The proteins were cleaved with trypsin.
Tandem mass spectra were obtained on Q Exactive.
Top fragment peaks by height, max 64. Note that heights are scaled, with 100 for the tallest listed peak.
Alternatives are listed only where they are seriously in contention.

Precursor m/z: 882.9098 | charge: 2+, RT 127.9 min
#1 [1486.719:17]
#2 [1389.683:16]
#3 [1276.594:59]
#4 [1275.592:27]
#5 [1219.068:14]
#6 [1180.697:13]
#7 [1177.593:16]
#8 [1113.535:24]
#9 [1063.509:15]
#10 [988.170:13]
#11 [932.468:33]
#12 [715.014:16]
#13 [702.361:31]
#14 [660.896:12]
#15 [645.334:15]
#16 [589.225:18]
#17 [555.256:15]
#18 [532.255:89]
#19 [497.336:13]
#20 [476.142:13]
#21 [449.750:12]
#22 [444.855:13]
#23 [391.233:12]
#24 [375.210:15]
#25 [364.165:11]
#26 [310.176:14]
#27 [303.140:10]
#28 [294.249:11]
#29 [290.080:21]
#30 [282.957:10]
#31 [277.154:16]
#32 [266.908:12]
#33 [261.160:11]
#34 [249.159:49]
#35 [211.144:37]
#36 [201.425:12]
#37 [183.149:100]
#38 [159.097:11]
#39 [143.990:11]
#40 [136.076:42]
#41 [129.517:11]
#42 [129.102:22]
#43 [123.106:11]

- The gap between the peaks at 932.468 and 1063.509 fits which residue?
  Peak-to-peak difference 131.041; matches methionine (M), residue mass 131.040.

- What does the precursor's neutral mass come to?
  1763.805 Da, where the mass equals 2 times (m/z − 1.00728).

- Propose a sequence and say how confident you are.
  ADC[Carbamidomethyl]EILMMVGLPAC[Carbamidomethyl]GK (confident)

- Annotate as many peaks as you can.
  129.102 (y1-H2O); 364.165 (y3); 476.142 (b4); 532.255 (y5); 589.225 (b5); 645.334 (y6); 702.361 (y7); 932.468 (y9); 1063.509 (y10)

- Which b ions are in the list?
  b4 and b5.

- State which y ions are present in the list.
  y3, y5, y6, y7, y9 and y10.